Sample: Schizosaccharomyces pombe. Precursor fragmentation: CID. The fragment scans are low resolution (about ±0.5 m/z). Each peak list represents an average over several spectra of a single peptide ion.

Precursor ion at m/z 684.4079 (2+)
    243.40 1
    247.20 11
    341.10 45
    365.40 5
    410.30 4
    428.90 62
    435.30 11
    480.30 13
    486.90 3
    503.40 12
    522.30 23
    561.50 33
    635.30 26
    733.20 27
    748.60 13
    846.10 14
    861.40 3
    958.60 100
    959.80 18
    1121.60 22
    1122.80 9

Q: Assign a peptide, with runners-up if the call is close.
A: VFYPLIISFLR [99%]

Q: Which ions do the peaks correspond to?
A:
247.20  b2
410.30  b3
435.30  y3
480.30  y8(2+)
522.30  y4
561.50  y9(2+)
635.30  y5
733.20  b6
748.60  y6
861.40  y7
958.60  y8
1121.60  y9

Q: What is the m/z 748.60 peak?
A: Assignment for m/z 748.60: y6, i.e. the last 6 residues (IISFLR), charge 1+.

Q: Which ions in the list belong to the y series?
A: y3, y4, y5, y6, y7, y8 and y9.